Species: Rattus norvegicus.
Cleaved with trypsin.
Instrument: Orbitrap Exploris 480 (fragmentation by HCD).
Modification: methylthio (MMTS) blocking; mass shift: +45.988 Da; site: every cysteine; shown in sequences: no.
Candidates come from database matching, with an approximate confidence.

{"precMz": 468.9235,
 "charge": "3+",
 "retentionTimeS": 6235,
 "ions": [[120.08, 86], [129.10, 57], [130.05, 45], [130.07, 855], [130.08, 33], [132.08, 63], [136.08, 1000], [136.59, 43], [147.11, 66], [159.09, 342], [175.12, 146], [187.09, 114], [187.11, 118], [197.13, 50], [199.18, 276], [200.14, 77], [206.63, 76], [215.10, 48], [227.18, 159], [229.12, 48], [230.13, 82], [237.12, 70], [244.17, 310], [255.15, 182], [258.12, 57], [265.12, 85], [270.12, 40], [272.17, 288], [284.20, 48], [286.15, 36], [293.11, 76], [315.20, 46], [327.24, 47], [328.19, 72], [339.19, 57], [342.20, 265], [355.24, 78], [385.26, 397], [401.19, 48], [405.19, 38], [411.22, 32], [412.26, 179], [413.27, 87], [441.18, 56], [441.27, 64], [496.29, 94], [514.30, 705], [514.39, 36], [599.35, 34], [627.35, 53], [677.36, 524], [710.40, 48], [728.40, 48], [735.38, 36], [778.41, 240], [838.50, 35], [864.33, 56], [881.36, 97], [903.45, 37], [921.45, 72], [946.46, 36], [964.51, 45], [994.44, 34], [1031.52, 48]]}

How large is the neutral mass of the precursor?
1403.749 Da; that is (m/z − 1.00728) times 3.

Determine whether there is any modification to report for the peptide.
No reportable modification.

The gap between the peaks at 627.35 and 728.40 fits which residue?
Difference 101.05, in line with threonine (T) (residue mass 101.05).

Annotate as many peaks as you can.
175.12 [y1] | 272.17 [y2] | 136.59 [y2²⁺] | 385.26 [y3] | 514.30 [y4] | 677.36 [y5] | 339.19 [y5²⁺] | 778.41 [y6] | 227.18 [b2] | 342.20 [b3] | 441.27 [b4] | 627.35 [b5] | 728.40 [b6] | 255.15 [y2-NH3] | 496.29 [y4-H2O] | 710.40 [b6-H2O] | 199.18 [a2] | 187.11 [DV-CO internal] | 215.10 [DV internal] | 229.12 [LD internal] | 237.12 [TY-CO internal] | 265.12 [TY internal] | 286.15 [VW internal] | 293.11 [YE internal] | 328.19 [LDV internal] | 401.19 [DVW internal] | 136.08 [Y immonium] | 159.09 [W immonium]

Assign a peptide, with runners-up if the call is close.
1. LLDVWTYELPR, 0.99

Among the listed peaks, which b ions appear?
b2, b3, b4, b5 and b6.

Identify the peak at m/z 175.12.
Ion: y1. m/z: 175.12. Corresponds to the last residue (R), charge 1+.

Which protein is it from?
UDP-glucuronosyltransferase 2B2 (Ugt2b, P08541), residues 93 to 103; number of other genes with the same peptide: 3.